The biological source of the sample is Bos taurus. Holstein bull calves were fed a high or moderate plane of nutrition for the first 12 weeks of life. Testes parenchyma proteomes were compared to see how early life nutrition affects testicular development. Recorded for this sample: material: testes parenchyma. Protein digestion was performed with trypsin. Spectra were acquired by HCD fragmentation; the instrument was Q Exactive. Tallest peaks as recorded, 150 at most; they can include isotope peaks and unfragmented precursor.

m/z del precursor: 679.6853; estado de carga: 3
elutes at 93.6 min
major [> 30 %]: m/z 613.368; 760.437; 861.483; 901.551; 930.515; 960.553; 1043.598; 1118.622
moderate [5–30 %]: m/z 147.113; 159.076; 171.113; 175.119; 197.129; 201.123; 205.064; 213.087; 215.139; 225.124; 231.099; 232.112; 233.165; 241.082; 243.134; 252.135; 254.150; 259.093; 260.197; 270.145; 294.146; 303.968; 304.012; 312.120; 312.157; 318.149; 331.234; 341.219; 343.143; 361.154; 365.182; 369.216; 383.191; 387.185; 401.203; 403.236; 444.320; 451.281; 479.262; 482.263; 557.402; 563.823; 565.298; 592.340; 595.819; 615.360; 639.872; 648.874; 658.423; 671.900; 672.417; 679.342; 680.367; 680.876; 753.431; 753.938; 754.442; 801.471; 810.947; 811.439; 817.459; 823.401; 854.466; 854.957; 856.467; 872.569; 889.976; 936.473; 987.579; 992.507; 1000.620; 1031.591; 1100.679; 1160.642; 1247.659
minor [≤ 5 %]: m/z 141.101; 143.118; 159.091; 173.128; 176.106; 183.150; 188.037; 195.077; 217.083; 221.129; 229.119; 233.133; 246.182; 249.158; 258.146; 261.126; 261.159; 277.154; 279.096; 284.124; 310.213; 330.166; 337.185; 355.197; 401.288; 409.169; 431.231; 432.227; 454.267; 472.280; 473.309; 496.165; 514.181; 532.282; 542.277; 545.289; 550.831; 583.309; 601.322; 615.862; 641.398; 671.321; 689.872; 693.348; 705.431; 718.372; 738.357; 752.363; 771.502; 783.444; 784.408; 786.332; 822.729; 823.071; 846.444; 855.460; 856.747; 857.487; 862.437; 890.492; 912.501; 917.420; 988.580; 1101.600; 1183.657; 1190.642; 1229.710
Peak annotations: 147.113 y1, 671.900 y11^2, 241.082 b2-18, 312.120 b3-18, 987.579 y8, 1100.679 y9, 854.466 y14^2, 658.423 y5, 231.099 a2, 753.431 y12^2, 753.938 y12^2 iso1, 810.947 y13^2, 889.976 y15^2, 754.442 y12^2 iso2, 872.569 y7, 259.093 b2, 615.360 y10^2, 1229.710 y10, 615.862 y10^2 iso1, 550.831 y9^2, 246.182 y2, 514.181 b5-18, 641.398 y5-17, 988.580 y8 iso1, 473.309 y4, 771.502 y6
Peptide call: EEASDYLELDTIK[+57.0215]NLVK (speculative)
Neutral mass: 2036.034 Da